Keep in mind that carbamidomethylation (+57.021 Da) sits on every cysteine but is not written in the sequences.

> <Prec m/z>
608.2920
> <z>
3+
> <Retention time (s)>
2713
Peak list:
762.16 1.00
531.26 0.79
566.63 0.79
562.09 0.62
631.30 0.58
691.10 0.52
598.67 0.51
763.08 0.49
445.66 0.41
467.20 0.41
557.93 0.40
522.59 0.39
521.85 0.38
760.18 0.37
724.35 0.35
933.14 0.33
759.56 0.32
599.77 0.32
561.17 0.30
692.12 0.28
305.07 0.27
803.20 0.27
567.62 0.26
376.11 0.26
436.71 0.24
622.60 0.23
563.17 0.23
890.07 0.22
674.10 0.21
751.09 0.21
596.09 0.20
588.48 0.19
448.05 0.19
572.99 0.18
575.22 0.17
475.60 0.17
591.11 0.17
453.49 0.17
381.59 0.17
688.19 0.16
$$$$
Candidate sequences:
  KFADNEDLQAEWASAK - 90%
Elemental formula: C80H119N21O28 | Calculated monoisotopic mass: 1821.8533 Da | Mass error: +0.5 ppm | Residues the ladder does not order: K1-L8, S14-K16
Peak identities:
y3 305.07
y4 376.11
y5 562.09
y6 691.10
y7 762.16
y7^2+ 381.59
y8 890.07
y8^2+ 445.66
b8 933.14
b8^2+ 467.20
b9^2+ 531.26
b10^2+ 566.63
b11^2+ 631.30
b12^2+ 724.35
b13^2+ 760.18
y6-NH3 674.10
y8-H2O^2+ 436.71
b6-NH3 688.19
b14^2+ or b7-NH3 803.20
y5 isotope 563.17
y6 isotope 692.12
y7 isotope 763.08

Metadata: Protein digestion was performed with trypsin. Peptide fragmentation: CID. Fragments were measured at unit resolution, so match them within 0.5 m/z.